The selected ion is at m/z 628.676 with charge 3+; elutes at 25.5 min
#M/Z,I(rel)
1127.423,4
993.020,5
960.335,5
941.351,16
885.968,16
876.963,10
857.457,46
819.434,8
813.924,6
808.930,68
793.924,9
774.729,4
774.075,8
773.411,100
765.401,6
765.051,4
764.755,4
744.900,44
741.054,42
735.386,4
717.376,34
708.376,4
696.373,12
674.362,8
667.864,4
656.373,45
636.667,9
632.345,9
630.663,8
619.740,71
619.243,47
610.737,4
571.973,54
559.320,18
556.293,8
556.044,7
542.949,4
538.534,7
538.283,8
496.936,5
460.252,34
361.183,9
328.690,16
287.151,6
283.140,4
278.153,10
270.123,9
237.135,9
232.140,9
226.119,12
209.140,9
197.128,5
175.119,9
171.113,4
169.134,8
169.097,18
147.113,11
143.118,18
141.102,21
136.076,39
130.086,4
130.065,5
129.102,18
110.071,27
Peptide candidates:
#1 GLPAGPGAATGRIYLNAER (98%)
Modifications: none; Share of listed intensity explained: 40%; Backbone bonds with an ion: 8 of 18; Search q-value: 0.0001; Source protein: Pyruvate, phosphate dikinase (Amuc_1974, B2UNS1); Species: Akkermansia muciniphila; Observed mass: 1883.006 Da; Stretches of unproven order: G1-L2, A9-E18
Fragment matches: 136.076 is immonium Y; 143.118 is a2; 171.113 is b2; 175.119 is y1; 226.119 is int. PAG; 283.140 is int. AGPG; 571.973 is y17^3; 632.345 is y11^2; 667.864 is y12^2; 674.362 is b9-18; 696.373 is y13^2; 744.900 is y14^2; 773.411 is y15^2; 808.930 is y16^2; 857.457 is y17^2
Probable co-eluting peptide: HVDGKELHIRLSSNPSHLEAVYPVVEGR, 5+, precursor 628.54. Ions: 232.140 is y2; 237.135 is b2; 361.183 is y3; 460.252 is y4; 559.320 is y5; 656.373 is y6; 819.434 is y7

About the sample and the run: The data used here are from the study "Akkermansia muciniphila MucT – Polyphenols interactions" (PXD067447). The sample was sourced from Akkermansia muciniphila ATCC BAA-835. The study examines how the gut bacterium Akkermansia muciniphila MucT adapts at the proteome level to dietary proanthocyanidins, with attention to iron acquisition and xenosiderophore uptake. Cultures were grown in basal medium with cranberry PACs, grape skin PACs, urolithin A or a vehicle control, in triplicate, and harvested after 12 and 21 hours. Conditions of this sample: strain: MucT (ATCC BAA-835); material: cells; medium: basal medium; treatment: vehicle control; time: 21 h. The peptides result from digestion with trypsin. Recorded with HCD fragmentation (instrument: Orbitrap Exploris 480).